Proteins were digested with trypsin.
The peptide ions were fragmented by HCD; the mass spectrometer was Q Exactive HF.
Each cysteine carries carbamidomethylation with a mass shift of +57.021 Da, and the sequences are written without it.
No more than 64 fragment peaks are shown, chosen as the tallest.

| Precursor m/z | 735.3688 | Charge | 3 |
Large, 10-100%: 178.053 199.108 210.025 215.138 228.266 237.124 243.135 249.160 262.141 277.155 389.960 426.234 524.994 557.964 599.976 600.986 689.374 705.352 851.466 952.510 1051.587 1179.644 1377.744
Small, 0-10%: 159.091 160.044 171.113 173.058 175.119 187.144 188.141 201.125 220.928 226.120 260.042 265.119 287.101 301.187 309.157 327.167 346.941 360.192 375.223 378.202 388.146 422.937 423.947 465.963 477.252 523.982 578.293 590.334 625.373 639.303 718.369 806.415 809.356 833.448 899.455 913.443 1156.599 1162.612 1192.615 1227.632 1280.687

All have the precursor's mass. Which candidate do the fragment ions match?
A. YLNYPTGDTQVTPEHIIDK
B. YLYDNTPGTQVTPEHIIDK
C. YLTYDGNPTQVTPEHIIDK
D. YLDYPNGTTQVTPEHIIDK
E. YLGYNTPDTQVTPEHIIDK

The peptide is YLTYDGNPTQVTPEHIIDK (C).

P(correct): 0.99
Ion assignments:
249.160 a2
851.466 y7
952.510 y8
277.155 b2
237.124 int(TY-CO)
1051.587 y9
215.138 int(LT)
1377.744 y12
262.141 y2
689.374 y12++
426.234 y7++
1179.644 y10
199.108 int(PT)
265.119 int(TY)
171.113 int(PT-CO)
378.202 b3
1280.687 y11
375.223 y3
360.192 b3-H2O
625.373 y5
1162.612 y10-NH3
187.144 int(LT-CO)
309.157 int(PTQ-H2O)
327.167 int(PTQ)
287.101 int(DGN)
201.125 int(VT)
809.356 b7-H2O
590.334 int(PEHII)
173.058 int(DG)
833.448 y7-H2O